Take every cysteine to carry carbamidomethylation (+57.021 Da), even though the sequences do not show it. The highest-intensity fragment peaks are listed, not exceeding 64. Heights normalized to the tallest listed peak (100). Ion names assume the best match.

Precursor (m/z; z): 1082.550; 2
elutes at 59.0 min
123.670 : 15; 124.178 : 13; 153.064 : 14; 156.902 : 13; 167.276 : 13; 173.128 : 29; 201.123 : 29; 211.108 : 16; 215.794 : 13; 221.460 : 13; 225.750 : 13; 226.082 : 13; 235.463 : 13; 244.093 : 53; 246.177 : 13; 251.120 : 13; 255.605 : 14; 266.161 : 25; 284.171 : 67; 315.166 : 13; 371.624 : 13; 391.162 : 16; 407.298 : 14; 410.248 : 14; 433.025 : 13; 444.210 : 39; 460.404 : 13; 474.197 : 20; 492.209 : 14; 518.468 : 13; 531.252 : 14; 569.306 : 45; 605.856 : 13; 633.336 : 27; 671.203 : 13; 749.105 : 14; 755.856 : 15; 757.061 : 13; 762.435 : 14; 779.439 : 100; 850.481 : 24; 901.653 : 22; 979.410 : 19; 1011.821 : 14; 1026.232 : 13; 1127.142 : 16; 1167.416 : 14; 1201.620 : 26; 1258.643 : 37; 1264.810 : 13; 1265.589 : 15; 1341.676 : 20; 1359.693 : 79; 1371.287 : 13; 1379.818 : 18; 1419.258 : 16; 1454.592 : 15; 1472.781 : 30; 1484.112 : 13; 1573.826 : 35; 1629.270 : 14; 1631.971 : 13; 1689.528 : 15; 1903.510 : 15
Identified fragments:
* 284.171 = y2 +HK
* 569.306 = y5 +GEV
* 779.439 = y7 +PI
* 850.481 = y8 +A
* 1201.620 = y11 +STY
* 1258.643 = y12 +G
* 1359.693 = y13 +T
* 1472.781 = y14 +I
* 1573.826 = y15 +T
* 201.123 = b2 +SL
* 315.166 = b3 +N
* 444.210 = b4 +E
* 266.161 = y2-H2O
* 1341.676 = y13-H2O
* 173.128 = a2
* 226.082 = int. NE-H2O
* 244.093 = int. NE
* 391.162 = int. NEF
* 492.209 = int. NEFT
* 633.336 = int. PIGEVH
Plausible peptides:
1. SLNEFTITGSTYAPIGEVHK: 99%
Chemical formula: C97H150N24O32; Matched intensity: 53%; Backbone bonds with an ion: 12 of 19; Stretches of unproven order: S1-L2, S10-Y12, P14-I15, G16-V18, H19-K20

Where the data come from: Source species: Homo sapiens. Recorded for this sample: clinical group: histologically normal; time: adult; material: heart; extract: basic reversed-phase peptide fractionation; method: basic reversed-phase fractionation, LTQ Orbitrap Elite; fraction: 20. Fragmentation technique: HCD.